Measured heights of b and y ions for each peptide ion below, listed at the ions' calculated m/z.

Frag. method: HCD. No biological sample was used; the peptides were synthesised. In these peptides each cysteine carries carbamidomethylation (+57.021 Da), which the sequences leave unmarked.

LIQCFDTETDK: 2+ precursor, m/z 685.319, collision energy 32
147.11 14 y1
227.18 43 b2
262.14 13 y2
355.23 19 b3
363.19 32 y3
428.19 3 y7^2+
492.23 17 y4
508.21 3 y8^2+
515.26 4 b4
572.23 17 y9^2+
593.28 48 y5
628.78 2 y10^2+
708.30 45 y6
855.37 69 y7
1015.40 100 y8
1143.46 70 y9
1256.55 8 y10

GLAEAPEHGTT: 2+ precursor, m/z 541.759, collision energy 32
120.07 7 y1
171.11 80 b2
221.11 1 y2
242.15 37 b3
321.15 8 y6^2+
356.67 6 y7^2+
371.19 8 b4
415.19 48 y4
421.19 6 y8^2+
442.23 3 b5
456.71 2 y9^2+
544.24 6 y5
641.29 100 y6
712.33 83 y7
841.37 29 y8
912.41 52 y9
963.45 2 b10

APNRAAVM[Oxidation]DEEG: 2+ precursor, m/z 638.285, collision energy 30
169.10 6 b2
205.08 21 y2
334.12 5 y3
340.70 6 b7^2+
414.21 24 b8^2+
439.24 15 b4
449.15 6 y4
471.73 89 b9^2+
510.28 21 b5
536.25 63 b10^2+
581.32 47 b6
596.19 12 y5
600.77 29 b11^2+
602.77 13 y11^2+
680.38 100 b7
695.26 4 y6
766.29 1 y7
827.42 62 b8
942.45 36 b9
993.43 3 y9
1071.49 46 b10
1107.47 5 y10

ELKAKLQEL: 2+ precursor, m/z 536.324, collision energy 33
132.10 33 y1
243.13 100 b2
261.14 12 y2
389.20 10 y3
406.26 20 b7^2+
415.26 47 y7^2+
442.27 12 b4
470.78 33 b8^2+
471.80 24 y8^2+
502.29 6 y4
630.38 27 y5
701.42 73 y6
811.50 14 b7
829.51 65 y7
940.55 6 b8

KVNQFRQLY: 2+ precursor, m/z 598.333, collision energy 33
182.08 9 y1
228.17 6 b2
295.17 2 y2
342.21 2 b3
387.22 3 b6^2+
451.25 9 b7^2+
470.27 1 b4
507.80 11 b8^2+
579.32 10 y4
726.39 20 y5
854.45 14 y6
901.50 2 b7
968.49 100 y7
1014.58 2 b8
1067.56 46 y8

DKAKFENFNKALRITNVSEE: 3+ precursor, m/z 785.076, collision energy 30
148.06 100 y1
244.13 35 b2
277.10 19 y2
315.17 36 b3
364.14 26 y3
443.26 18 b4
463.20 6 y4
590.33 14 b5
611.81 12 b10^2+
630.35 10 y11^2+
647.33 19 b11^2+
687.37 46 y12^2+
703.88 9 b12^2+
781.93 14 b13^2+
833.42 13 b7
838.47 9 b14^2+
888.99 19 b15^2+
946.01 76 b16^2+
947.48 14 y8
955.98 18 y16^2+
980.48 10 b8
995.55 55 b17^2+
1020.03 22 y17^2+
1039.06 53 b18^2+
1055.55 40 y18^2+
1060.56 15 y9
1103.58 33 b19^2+
1131.60 23 y10

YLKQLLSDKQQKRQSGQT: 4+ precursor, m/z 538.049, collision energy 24
120.07 42 y1
625.01 33 y16^3+
634.69 17 b16^3+
646.39 25 b5
662.71 8 y17^3+
677.38 100 b17^3+
695.86 42 y12^2+

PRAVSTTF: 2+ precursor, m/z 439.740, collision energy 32
166.09 100 y1
254.16 13 b2
267.13 28 y2
325.20 15 b3
424.27 23 b4
511.30 18 b5
612.35 41 b6
713.39 24 b7

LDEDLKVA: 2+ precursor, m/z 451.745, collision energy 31
189.12 17 y2
229.12 100 b2
317.22 63 y3
358.16 27 b3
430.30 27 y4
473.19 72 b4
545.33 15 y5
674.37 38 y6
789.40 54 y7
813.44 5 b7

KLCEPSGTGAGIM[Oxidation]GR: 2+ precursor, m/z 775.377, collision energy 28
510.25 17 y11^2+
531.26 50 b4
1019.49 100 y11
1148.54 17 y12
1308.57 17 y13

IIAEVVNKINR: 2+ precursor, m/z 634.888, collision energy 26
175.12 8 y1
227.18 36 b2
289.16 6 y2
298.21 11 b3
402.25 9 y3
421.76 5 y7^2+
427.26 18 b4
486.29 14 y8^2+
521.80 90 y9^2+
526.32 11 b5
530.34 7 y4
578.35 44 y10^2+
644.38 29 y5
743.45 45 y6
842.52 37 y7
971.56 25 y8
980.61 5 b9
1042.60 100 y9
1094.66 5 b10
1155.68 3 y10